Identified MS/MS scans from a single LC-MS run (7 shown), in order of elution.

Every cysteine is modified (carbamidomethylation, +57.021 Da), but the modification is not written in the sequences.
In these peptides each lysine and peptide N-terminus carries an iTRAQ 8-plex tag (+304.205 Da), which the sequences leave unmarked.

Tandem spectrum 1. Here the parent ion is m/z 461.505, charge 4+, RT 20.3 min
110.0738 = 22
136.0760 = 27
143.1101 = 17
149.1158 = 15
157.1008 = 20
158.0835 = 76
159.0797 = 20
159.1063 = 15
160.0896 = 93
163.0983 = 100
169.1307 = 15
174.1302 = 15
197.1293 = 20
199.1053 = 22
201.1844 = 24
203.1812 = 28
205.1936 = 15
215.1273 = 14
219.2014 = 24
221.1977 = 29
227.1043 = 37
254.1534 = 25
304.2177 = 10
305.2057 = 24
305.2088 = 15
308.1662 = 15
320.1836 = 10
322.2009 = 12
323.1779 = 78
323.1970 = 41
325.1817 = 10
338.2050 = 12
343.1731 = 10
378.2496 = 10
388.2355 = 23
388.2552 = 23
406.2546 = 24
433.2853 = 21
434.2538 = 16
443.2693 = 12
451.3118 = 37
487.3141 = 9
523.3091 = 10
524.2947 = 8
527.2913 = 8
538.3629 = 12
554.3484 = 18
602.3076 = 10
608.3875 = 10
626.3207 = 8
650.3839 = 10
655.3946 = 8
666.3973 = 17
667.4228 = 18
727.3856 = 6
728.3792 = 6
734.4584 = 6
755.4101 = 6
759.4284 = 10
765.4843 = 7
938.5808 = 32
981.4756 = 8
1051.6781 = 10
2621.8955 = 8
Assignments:
  451.31 y1
  666.40 y4
  406.25 b1
  981.48 b6
  136.08 immonium Y
  305.21 cleaved tag
Top hit: TYGEPEPVGASK
Confidence in the match: very likely
Also possible: nothing close
Matched intensity: 10%; From protein: LEM domain-containing protein (EMD, A0ABI7VTM4); Location: 162-173

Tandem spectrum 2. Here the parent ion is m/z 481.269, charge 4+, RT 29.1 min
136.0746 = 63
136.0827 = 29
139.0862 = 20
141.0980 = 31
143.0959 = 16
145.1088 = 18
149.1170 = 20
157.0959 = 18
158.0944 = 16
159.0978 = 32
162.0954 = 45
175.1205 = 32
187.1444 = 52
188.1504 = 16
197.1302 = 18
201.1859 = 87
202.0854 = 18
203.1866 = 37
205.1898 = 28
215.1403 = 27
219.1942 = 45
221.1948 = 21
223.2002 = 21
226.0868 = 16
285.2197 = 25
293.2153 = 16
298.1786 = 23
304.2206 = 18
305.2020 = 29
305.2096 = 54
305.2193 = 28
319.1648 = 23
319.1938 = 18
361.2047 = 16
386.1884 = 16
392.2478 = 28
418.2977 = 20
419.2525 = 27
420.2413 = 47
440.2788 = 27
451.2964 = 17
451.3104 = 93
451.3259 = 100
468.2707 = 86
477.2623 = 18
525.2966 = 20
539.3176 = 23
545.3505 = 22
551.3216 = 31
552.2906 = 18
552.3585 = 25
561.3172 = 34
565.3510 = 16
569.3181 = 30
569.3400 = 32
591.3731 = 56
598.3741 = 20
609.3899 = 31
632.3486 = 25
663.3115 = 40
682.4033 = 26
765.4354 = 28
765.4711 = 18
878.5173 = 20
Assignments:
  451.33 y1
  552.36 y2
  609.39 y3
  305.20 y3++
  468.27 b1
  569.32 b2
  682.40 b3
  591.37 y3-H2O
  561.32 y8-H2O++
  551.32 b2-H2O
  765.44 b4-H2O
  878.52 b5-H2O
  440.28 a1
  136.07 immonium Y
  305.21 cleaved tag
Top hit: YTLTLENSSGTK
Confidence in the match: near certain
Also possible: nothing close
Matched intensity: 32%; From protein: Titin (TTN, A0ABI8A553); Location: 25154-25165

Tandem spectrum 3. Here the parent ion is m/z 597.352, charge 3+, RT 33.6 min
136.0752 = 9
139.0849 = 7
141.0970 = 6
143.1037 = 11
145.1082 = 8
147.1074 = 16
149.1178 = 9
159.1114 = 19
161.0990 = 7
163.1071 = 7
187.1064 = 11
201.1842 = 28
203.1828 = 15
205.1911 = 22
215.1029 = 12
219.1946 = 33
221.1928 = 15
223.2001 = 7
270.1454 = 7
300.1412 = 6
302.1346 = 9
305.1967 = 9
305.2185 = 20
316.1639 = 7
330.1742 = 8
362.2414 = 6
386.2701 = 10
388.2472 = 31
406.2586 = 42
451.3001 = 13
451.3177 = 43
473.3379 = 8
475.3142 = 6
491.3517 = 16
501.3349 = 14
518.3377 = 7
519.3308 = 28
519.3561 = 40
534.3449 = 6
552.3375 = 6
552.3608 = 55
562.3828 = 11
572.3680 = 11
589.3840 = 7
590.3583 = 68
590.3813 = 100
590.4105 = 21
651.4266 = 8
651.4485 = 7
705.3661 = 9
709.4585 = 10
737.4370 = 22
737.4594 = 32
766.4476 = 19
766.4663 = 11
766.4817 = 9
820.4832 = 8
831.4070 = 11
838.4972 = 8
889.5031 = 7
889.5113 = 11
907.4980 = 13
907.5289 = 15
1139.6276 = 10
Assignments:
  451.32 y1
  552.36 y2
  651.43 y3
  766.47 y4
  406.26 b1
  590.38 b3
  737.46 b4
  838.50 b5
  1139.63 b8
  534.34 y2-H2O
  501.33 b2-H2O
  572.37 b3-H2O
  820.48 b5-H2O
  907.53 b6-H2O
  491.35 a2
  562.38 a3
  709.46 a4
  302.13 int. SVD
Top hit: TLAFTSVDVTK
Confidence in the match: near certain
Also possible: nothing close
Matched intensity: 38%; From protein: Thioesterase domain-containing protein (ACOT13, A0ABI7ZDU6); Location: 112-122

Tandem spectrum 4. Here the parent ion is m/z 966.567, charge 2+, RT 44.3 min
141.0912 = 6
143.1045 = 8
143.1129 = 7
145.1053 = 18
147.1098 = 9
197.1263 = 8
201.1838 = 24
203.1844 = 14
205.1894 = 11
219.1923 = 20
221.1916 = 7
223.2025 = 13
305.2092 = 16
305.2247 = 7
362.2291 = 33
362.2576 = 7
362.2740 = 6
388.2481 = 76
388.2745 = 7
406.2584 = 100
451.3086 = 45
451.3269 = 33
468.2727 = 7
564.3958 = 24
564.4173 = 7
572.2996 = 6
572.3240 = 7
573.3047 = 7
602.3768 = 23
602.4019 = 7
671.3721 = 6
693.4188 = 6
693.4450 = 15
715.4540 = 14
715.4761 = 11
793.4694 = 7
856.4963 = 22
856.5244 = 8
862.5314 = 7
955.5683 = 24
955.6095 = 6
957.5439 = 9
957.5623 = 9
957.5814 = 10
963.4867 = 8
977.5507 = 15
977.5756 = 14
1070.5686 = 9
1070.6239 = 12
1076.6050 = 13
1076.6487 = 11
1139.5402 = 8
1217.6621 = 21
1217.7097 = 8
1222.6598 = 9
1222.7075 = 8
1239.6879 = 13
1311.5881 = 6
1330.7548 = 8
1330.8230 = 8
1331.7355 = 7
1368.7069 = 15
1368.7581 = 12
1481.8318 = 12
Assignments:
  451.33 y1
  564.40 y2
  693.45 y3
  856.50 y4
  955.57 y5
  1070.62 y6
  1217.66 y7
  1330.75 y8
  406.26 b1
  602.38 b3
  715.48 b4
  862.53 b5
  977.55 b6
  1076.65 b7
  1239.69 b8
  1368.76 b9
  1481.83 b10
  957.56 precursor-H2O++
  671.37 int. PVLFDV
  305.21 cleaved tag
Top hit: TPVLFDVYEIK
Confidence in the match: near certain
Also possible: nothing close
Matched intensity: 42%; From protein: Annexin (ANXA11, A0ABI7Z3U0); Location: 296-306

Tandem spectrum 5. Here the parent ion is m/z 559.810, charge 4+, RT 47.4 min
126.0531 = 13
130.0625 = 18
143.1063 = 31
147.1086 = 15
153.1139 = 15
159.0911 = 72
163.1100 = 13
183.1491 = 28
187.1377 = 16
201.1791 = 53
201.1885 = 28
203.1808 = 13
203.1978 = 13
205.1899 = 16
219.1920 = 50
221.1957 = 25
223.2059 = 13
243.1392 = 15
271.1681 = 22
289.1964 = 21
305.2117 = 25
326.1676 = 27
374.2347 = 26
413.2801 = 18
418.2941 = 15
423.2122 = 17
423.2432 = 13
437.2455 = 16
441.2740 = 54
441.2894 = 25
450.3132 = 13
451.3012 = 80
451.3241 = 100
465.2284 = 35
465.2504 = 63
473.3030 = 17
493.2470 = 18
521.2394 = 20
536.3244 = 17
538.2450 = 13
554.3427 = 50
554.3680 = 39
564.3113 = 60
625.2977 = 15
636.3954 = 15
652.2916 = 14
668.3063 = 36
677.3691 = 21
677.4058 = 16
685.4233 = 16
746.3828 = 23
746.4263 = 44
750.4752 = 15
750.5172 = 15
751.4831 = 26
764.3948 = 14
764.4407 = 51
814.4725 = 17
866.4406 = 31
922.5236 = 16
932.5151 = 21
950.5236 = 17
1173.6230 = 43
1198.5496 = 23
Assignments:
  451.32 y1
  636.40 y4
  866.44 y6
  465.25 b1
  564.31 b2
  677.41 b3
  764.44 b4
  950.52 b5
  746.43 b4-H2O
  932.52 b5-H2O
  437.25 a1
  536.32 a2
  922.52 a5
  159.09 immonium W
Top hit: CVLSWLPPLDDGGAK
Confidence in the match: near certain
Also possible: nothing close
Matched intensity: 31%; From protein: Titin (TTN, A0ABI8A553); Location: 23715-23729

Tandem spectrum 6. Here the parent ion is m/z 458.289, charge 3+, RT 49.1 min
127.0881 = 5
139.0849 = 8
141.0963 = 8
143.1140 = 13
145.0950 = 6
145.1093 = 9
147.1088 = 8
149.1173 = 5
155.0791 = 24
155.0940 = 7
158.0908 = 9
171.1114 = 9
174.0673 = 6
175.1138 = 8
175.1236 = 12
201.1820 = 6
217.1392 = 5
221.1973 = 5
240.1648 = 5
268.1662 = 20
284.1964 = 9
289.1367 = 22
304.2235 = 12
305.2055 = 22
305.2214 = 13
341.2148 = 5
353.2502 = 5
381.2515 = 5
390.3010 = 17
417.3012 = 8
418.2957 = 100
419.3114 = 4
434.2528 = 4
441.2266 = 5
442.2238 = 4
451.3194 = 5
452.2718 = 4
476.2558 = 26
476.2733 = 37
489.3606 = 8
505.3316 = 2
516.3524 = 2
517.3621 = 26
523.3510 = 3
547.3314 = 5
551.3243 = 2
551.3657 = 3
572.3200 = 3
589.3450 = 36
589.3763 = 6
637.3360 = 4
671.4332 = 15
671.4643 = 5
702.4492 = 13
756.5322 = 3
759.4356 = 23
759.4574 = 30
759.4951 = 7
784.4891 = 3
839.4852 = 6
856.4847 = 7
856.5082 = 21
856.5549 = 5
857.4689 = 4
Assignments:
  476.27 y4
  589.35 y5
  759.46 y7
  856.51 y8
  418.30 b1
  517.36 b2
  671.43 b4
  158.09 y1-NH3
  289.14 y2-NH3
  572.32 y5-NH3
  839.49 y8-NH3
  390.30 a1
  489.36 a2
  171.11 int. GI
  268.17 int. PGI
  284.20 int. GII
  341.21 int. GIIG
  381.25 int. PGII
Top hit: IVPGIIGLMR
Confidence in the match: near certain
Also possible: nothing close
Matched intensity: 52%; From protein: Titin (TTN, A0ABI8A553); Location: 13401-13410

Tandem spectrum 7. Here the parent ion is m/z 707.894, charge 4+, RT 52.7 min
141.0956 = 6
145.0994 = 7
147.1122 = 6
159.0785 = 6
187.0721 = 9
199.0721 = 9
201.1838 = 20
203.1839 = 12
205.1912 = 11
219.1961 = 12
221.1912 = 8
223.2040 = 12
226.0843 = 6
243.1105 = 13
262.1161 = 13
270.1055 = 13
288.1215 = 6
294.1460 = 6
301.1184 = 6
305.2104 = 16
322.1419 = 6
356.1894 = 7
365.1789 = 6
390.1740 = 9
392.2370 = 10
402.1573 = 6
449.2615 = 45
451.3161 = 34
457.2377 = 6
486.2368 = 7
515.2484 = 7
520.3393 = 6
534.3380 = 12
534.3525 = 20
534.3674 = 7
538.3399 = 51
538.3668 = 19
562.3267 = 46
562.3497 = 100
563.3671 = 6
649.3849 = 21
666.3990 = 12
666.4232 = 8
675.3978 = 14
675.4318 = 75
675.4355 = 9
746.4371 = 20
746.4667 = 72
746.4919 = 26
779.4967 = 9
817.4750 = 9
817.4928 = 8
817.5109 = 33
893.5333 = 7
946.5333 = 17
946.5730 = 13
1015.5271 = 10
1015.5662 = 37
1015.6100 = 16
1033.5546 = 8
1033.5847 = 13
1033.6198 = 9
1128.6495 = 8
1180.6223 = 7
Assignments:
  451.32 y1
  538.34 y2
  666.40 y3
  779.50 y4
  893.53 y5
  392.24 b1
  449.26 b2
  562.35 b3
  675.44 b4
  746.47 b5
  817.51 b6
  946.53 b7
  1033.58 b8
  520.34 y2-H2O
  649.38 y3-NH3
  1033.55 y16-NH3++
  1015.57 b8-H2O
  1128.65 b9-H2O
  534.35 a3
  187.07 int. GE
  262.12 int. FN
  356.19 int. NQL
  390.17 int. FNQ
  402.16 int. TGEN
  457.24 int. NQLT
  305.21 cleaved tag
Top hit: SGILAAESIFNQLTGENLQSK
Confidence in the match: near certain
Also possible: nothing close
Matched intensity: 54%; From protein: Electron transfer flavoprotein-ubiquinone oxidoreductase (ETFDH, U5Q9M7); Location: 406-426

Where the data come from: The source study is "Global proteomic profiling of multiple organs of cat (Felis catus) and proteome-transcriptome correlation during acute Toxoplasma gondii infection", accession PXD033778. Source organism: Felis catus. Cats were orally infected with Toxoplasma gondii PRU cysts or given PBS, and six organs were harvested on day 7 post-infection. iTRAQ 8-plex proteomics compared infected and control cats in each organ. Recorded for this sample: time: 7 days post-infection. Proteins were digested with trypsin. What were the spectra measured on? TripleTOF 5600.